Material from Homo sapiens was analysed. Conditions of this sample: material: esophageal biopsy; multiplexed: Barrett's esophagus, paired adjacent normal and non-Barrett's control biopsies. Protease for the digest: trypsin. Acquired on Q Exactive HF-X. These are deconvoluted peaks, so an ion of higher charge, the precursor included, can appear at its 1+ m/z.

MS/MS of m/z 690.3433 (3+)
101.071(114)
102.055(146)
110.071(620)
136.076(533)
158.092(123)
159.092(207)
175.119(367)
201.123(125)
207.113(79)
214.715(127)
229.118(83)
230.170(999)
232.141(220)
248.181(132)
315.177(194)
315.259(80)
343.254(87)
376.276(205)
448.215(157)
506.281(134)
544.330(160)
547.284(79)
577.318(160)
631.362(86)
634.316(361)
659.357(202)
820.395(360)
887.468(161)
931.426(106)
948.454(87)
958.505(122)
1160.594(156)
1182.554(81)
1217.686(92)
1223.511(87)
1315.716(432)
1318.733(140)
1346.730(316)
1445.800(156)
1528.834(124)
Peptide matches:
#1 DGEK[TMT6plex]VEAYQWSVSEGR	99%
Mods: a TMT 6/10/11-plex tag on K4; Elemental formula: C87[13C]4H138N23[15N]O31; Calculated mass: 2068.0064 Da; Error: +0.8 ppm; Matched intensity: 57%; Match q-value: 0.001; Source protein: Phospholipase A-2-activating protein (PLAA, Q9Y263); Residues: 358-373; Organism: Homo sapiens; Order not fixed by the main ion series: D1-K4, V5-E6, S13-E14
Interpreted peaks:
101.071(114) <immonium Q>
102.055(146) <immonium E>
110.071(620) <unassigned>
136.076(533) <immonium Y>
158.092(123) <y1-17>
159.092(207) <immonium W>
175.119(367) <y1>
201.123(125) <unassigned>
207.113(79) <unassigned>
214.715(127) <unassigned>
229.118(83) <unassigned>
230.170(999) <intact tag>
232.141(220) <y2>
248.181(132) <unassigned>
315.177(194) <unassigned>
315.259(80) <unassigned>
343.254(87) <unassigned>
376.276(205) <unassigned>
448.215(157) <y4>
506.281(134) <unassigned>
544.330(160) <GEK[TMT6plex] internal>
547.284(79) <y5>
577.318(160) <unassigned>
631.362(86) <a4>
634.316(361) <y6>
659.357(202) <b4>
820.395(360) <y7>
887.468(161) <b6>
931.426(106) <y8-17>
948.454(87) <y8>
958.505(122) <b7>
1160.594(156) <unassigned>
1182.554(81) <y10>
1217.686(92) <unassigned>
1223.511(87) <unassigned>
1315.716(432) <unassigned>
1318.733(140) <unassigned>
1346.730(316) <unassigned>
1445.800(156) <unassigned>
1528.834(124) <unassigned>